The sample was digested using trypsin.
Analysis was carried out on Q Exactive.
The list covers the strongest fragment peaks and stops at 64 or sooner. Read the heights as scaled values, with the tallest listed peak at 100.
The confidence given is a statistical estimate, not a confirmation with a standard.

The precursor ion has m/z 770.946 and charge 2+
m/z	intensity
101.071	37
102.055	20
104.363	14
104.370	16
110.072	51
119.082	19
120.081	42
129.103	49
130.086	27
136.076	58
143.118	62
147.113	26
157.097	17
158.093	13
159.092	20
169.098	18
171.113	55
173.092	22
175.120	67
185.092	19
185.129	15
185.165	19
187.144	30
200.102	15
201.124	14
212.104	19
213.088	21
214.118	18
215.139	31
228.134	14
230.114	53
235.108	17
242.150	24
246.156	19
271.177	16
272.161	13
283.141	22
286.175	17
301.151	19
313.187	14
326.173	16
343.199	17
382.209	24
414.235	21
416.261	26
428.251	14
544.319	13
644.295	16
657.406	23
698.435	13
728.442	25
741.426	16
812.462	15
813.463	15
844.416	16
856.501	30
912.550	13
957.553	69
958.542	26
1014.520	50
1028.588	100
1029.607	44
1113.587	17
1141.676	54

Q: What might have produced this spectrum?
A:
1. VATQLATQAIQGIAR: 99%

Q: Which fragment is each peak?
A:
101.071 → Q immonium
143.118 → a2
158.093 → y1-NH3
171.113 → b2
175.120 → y1
242.150 → int(GIA)
246.156 → y2
272.161 → b3
283.141 → int(ATQ-H2O)
286.175 → int(LAT)
301.151 → int(ATQ)
313.187 → int(QLA)
343.199 → int(TQL)
382.209 → b4-H2O
414.235 → int(ATQL)
416.261 → y4
544.319 → y5
657.406 → y6
728.442 → y7
856.501 → y8
957.553 → y9
1028.588 → y10
1141.676 → y11

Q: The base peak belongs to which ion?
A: The annotation at m/z 1028.588 is y10, which stands for the last 10 residues (ATQAIQGIAR), charge 1+.

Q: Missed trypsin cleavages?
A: The peptide contains none.

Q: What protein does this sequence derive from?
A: Transcriptional regulator, TetR family (L490_4124, A0ABR4RI81), residues 193 to 207.